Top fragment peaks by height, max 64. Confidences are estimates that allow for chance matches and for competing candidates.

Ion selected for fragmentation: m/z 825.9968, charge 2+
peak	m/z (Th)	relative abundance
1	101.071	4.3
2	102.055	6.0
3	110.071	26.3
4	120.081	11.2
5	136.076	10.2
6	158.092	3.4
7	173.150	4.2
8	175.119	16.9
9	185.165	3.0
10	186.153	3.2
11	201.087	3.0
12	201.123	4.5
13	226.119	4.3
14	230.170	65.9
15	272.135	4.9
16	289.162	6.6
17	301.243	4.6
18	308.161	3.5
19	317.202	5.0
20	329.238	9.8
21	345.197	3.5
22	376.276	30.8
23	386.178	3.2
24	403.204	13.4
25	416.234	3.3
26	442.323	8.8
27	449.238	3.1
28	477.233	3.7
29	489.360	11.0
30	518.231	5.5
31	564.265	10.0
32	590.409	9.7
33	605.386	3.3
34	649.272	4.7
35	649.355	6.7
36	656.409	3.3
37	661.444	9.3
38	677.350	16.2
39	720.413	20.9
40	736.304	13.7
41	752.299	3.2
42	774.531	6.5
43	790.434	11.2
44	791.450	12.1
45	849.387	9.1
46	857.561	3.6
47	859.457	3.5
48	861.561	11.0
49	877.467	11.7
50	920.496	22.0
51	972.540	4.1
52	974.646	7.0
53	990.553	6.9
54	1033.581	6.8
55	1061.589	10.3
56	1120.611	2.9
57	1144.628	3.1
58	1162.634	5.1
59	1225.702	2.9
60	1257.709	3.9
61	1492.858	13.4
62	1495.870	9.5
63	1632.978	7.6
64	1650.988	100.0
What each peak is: 376.276 y1 +K[TMT6plex], 489.360 y2 +I, 590.409 y3 +T, 661.444 y4 +A, 774.531 y5 +L, 861.561 y6 +S, 974.646 y7 +L, 317.202 b1 +[TMT6plex]-S, 477.233 b2 +C[Carbamidomethyl], 564.265 b3 +S, 677.350 b4 +L, 790.434 b5 +L, 877.467 b6 +S, 990.553 b7 +L, 1061.589 b8 +A, 1162.634 b9 +T, 859.457 b6-H2O, 972.540 b7-H2O, 1144.628 b9-H2O, 1257.709 b10-H2O, 449.238 a2, 649.355 a4, 1650.988 p, 230.170 tag ion
Interpretation: [TMT6plex]-SC[Carbamidomethyl]SLLSLATIK[TMT6plex] (confidence 99%)
Modified residues: a TMT 6/10/11-plex tag on the N-terminus, carbamidomethylation on C2 and a TMT 6/10/11-plex tag on K11 | Monoisotopic mass: 1649.9792 Da | Mass error: -0.1 ppm | Explained intensity: 54% | Bonds covered: 10 of 10 | Protein: E3 ubiquitin-protein ligase LRSAM1 (LRSAM1, Q6UWE0) | Organism: Homo sapiens

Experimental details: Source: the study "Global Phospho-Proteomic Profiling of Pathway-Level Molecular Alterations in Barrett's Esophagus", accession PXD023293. Organism of origin: Homo sapiens. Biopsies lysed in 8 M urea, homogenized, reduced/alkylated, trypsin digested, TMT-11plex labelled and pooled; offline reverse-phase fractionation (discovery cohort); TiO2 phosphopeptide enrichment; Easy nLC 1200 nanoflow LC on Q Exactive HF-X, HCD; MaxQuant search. Sample conditions: material: esophageal biopsy; multiplexed: Barrett's esophagus, paired adjacent normal and non-Barrett's control biopsies. Proteins were digested with trypsin. Instrument used: Q Exactive HF-X. Where isotope peaks gave a fragment's charge, it was converted to its singly charged m/z.